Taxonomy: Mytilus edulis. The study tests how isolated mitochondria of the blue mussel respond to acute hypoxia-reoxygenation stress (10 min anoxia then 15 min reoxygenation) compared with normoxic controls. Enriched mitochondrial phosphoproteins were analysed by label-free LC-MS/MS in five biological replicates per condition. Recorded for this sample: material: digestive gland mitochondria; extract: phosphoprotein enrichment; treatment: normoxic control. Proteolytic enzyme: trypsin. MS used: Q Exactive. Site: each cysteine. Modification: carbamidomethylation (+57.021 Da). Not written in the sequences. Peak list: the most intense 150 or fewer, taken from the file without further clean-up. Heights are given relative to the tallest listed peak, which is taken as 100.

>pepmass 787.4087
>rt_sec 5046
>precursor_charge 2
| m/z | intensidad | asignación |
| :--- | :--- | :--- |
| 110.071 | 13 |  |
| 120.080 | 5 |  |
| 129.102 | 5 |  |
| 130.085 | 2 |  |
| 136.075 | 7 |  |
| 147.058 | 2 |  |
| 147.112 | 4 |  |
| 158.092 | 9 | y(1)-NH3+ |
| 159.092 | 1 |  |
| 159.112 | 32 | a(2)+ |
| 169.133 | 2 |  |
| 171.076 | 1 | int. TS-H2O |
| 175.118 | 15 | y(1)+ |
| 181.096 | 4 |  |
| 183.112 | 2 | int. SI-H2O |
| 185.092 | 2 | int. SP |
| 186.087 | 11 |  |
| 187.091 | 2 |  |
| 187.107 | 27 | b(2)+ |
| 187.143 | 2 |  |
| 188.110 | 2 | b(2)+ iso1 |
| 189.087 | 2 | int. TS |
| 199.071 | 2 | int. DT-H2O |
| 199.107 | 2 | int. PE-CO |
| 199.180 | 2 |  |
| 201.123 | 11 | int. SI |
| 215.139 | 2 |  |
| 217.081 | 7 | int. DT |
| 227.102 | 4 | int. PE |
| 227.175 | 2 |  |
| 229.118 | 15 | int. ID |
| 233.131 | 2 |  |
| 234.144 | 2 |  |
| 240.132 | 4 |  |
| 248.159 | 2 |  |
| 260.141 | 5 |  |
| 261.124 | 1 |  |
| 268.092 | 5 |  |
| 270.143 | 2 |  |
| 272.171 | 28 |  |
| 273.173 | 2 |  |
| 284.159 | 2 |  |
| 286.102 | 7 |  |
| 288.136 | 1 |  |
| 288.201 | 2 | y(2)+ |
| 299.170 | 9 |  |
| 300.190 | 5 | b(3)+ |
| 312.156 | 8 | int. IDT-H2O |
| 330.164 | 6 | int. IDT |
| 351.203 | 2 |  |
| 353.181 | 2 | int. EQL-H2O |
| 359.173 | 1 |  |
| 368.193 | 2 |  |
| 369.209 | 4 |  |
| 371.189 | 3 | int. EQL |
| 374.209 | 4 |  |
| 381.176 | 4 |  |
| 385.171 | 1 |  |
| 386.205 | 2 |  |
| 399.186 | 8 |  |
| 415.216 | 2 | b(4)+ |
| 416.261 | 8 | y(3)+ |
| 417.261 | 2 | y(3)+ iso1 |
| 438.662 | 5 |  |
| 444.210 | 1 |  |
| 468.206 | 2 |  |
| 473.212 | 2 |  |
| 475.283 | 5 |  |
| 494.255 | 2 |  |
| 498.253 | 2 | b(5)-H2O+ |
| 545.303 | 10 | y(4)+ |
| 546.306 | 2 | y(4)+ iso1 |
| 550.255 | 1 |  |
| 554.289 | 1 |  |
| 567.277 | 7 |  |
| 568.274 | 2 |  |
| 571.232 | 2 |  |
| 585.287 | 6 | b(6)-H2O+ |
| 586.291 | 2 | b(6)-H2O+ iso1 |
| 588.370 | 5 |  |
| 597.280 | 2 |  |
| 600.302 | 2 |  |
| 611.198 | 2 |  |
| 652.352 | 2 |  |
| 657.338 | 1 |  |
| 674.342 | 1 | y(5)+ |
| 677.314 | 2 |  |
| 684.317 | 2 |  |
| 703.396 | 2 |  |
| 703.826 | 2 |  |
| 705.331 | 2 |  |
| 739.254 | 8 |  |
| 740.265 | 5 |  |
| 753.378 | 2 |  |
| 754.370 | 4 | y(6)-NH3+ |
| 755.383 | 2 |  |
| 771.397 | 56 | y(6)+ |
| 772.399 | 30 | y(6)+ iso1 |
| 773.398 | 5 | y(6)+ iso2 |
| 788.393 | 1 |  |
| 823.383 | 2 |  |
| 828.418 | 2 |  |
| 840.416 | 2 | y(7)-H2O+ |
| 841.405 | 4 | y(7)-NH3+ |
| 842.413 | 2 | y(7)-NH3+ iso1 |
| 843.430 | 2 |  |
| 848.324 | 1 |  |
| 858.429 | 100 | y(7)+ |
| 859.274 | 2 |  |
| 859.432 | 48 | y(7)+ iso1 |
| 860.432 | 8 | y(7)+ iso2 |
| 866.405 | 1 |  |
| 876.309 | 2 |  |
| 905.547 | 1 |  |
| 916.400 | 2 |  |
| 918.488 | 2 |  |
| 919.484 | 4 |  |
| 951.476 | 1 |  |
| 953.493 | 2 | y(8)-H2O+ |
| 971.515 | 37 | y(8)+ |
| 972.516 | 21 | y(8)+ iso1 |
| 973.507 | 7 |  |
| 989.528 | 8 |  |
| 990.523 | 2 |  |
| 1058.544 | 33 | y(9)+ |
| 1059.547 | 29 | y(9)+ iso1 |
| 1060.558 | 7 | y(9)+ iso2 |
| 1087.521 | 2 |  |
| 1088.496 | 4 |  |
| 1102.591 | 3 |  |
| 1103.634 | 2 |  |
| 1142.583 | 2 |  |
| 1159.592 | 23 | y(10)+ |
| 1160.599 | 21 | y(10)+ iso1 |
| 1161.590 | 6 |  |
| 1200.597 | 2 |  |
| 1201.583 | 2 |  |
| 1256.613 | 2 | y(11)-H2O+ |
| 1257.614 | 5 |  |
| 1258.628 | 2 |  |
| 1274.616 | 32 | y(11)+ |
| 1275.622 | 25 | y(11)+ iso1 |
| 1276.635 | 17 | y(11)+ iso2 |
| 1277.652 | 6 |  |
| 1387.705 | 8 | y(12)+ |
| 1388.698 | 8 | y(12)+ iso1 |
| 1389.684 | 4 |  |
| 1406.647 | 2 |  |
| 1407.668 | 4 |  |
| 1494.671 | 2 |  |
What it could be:
- SVIDTSISPEEQLR - 99%
Mods: none
Calculated mass: 1572.7995 Da
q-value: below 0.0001
Order not fixed by the main ion series: S1-V2